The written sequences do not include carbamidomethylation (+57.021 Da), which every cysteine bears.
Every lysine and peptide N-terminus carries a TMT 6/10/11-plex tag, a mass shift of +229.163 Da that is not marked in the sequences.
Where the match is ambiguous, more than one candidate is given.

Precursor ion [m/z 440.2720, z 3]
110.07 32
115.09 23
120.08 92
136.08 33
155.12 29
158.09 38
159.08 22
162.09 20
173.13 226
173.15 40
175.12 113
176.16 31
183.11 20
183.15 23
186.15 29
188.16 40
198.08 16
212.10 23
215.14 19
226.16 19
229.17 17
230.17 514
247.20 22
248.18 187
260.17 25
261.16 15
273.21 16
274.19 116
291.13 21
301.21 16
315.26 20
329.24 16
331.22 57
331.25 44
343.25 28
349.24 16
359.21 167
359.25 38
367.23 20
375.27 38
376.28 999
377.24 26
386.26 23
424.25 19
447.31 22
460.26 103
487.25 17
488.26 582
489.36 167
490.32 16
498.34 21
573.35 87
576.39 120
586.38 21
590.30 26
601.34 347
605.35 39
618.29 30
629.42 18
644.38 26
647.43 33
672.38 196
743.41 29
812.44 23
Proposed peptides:
* EEIAASIK | secure
Modified residues: only the fixed ones; Share of listed intensity explained: 67%; Bond coverage: 7 of 7; Precursor neutral mass: 1317.794 Da; Order not shown by the fragments: none
Matched peaks: 376.28 y1 +K, 489.36 y2 +I, 576.39 y3 +S, 647.43 y4 +A, 359.21 b1 +E, 488.26 b2 +E, 601.34 b3 +I, 672.38 b4 +A, 743.41 b5 +A, 359.25 y1-NH3, 629.42 y4-H2O, 812.44 b6-H2O, 331.22 a1, 460.26 a2, 573.35 a3, 644.38 a4, 159.08 int(AS), 230.17 cleaved tag

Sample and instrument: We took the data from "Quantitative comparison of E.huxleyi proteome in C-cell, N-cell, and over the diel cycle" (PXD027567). The sample was taken from Emiliania huxleyi. Digestion enzyme: trypsin. Instrument = Q Exactive HF; fragmentation = HCD.